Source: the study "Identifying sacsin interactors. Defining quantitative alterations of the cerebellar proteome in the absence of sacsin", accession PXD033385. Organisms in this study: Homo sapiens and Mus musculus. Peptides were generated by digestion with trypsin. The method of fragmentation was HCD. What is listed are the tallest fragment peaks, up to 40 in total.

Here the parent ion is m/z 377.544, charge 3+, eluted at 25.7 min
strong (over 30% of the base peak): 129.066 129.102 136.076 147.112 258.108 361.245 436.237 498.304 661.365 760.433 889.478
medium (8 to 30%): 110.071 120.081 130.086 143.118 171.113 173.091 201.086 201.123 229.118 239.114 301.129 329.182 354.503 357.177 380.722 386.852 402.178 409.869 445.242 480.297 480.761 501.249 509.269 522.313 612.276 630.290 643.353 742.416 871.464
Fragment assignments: int(GA) 129.066 | y(5) 661.365 | y(6) 760.433 | int(GAE) 258.108 | y(7)-H2O²⁺ 436.237 | y(7) 889.478 | y(1) 147.112 | y(3) 361.245 | imm(Y) 136.076 | y(4) 498.304 | y(1)-H2O 129.102 | imm(H) 110.071 | int(AE) 201.086 | y(1)-NH3 130.086 | y(9)²⁺ 509.269 | y(7)-H2O 871.464 | int(AE-CO) 173.091 | b(2) 171.113 | int(EV-CO) 201.123 | y(6)²⁺ 380.722 | int(YHT) 402.178 | int(HT) 239.114 | a(2) 143.118 | int(YH) 301.129 | y(8)²⁺ 480.761 | y(7)²⁺ 445.242 | y(5)-H2O 643.353 | int(GAEV) 357.177 | y(4)-H2O 480.297 | int(VYHT) 501.249 | int(EV) 229.118
Shortlist: {"LGAEVYHTLK": "99%"}
Mods: none; Calculated mass: 1129.6132 Da; Backbone bonds with an ion: 8 of 9; Measured neutral mass: 1129.610 Da; Residues the ladder does not order: T8-L9